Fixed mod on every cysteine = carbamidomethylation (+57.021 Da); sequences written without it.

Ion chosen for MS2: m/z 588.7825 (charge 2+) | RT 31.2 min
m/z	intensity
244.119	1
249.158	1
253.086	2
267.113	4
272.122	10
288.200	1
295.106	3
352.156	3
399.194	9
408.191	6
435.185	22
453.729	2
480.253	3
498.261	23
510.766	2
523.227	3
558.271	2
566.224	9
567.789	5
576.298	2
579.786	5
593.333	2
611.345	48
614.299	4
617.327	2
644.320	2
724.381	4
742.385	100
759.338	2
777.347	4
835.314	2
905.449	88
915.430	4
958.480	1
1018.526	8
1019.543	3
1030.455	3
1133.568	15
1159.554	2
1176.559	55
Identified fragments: 399.194: y3 +HDK, 498.261: y4 +V, 611.345: y5 +I, 742.385: y6 +M, 905.449: y7 +Y, 1018.526: y8 +L, 272.122: b2 +(+43.01)-DL, 435.185: b3 +Y, 566.224: b4 +M, 915.430: b7 +IVH, 1030.455: b8 +D, 480.253: y4-H2O, 593.333: y5-H2O, 724.381: y6-H2O, 579.786: p-H2O^2, 1176.559: p, 267.113: internal YM-CO, 295.106: internal YM, 352.156: internal VHD, 408.191: internal LYM
Proposed sequence: (+43.01)-DLYMIVHDK
Confidence: highly likely
Other candidates: nothing close
Molecular formula: C52H81N13O16S | Calculated monoisotopic mass: 1175.5645 Da | Precursor mass error: -11.9 ppm | Bonds covered: 8 of 8 | Protein's organism: Periconia digitata | Stretches of unproven order: none

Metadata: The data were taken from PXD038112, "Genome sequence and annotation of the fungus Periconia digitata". The sample was prepared from Periconia digitata. Recorded for this sample: strain: Y3 (CNCM I-4278); material: mycelium. Cleaved with trypsin. For these measurements the instrument was timsTOF Pro.